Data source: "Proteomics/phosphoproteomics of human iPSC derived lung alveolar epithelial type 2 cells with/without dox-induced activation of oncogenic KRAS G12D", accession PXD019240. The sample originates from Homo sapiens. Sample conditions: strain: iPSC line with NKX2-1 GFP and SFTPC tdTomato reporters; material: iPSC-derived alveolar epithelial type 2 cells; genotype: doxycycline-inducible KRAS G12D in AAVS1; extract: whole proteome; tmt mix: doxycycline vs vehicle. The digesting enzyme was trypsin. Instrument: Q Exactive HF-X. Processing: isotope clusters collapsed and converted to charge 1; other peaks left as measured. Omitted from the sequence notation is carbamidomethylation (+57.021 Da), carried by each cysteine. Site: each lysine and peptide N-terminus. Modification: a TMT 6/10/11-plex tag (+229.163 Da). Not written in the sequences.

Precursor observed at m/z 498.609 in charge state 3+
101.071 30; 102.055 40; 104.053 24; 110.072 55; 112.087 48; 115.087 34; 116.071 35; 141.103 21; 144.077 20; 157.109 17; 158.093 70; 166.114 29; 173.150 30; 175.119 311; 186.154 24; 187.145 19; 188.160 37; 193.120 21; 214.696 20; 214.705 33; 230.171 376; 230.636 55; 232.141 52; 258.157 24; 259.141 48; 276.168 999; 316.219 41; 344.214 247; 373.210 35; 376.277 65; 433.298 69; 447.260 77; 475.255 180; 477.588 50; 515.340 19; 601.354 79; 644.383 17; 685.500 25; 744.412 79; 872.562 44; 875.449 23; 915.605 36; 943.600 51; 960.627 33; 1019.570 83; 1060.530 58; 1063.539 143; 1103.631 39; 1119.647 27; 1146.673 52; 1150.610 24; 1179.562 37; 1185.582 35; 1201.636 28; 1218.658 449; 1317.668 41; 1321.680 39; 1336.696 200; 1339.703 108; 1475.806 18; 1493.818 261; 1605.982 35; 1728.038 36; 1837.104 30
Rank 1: NMPSSKDTR
Conf.: fairly high, 95%
Not ruled out: none found
Elemental formula: C56[13C]8H110N16[15N]2O20S
Calculated mass: 1492.8074 Da
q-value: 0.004
Species: Homo sapiens
Observed mass: 1492.805 Da
Fragment annotation:
| m/z | ion |
|---|---|
| 175.12 | y(1) |
| 276.17 | y(2) |
| 1019.57 | y(7) |
| 1150.61 | y(8) |
| 344.21 | b(1) |
| 475.26 | b(2) |
| 1103.63 | b(6) |
| 1218.66 | b(7) |
| 157.11 | y(1)-H2O |
| 158.09 | y(1)-NH3 |
| 258.16 | y(2)-H2O |
| 259.14 | y(2)-NH3 |
| 1201.64 | b(7)-NH3 |
| 316.22 | a(1) |
| 447.26 | a(2) |
| 1493.82 | parent |
| 744.41 | internal-PSSKD |
| 104.05 | imm. M |
| 112.09 | imm. R-NH3 |
| 230.17 | intact tag |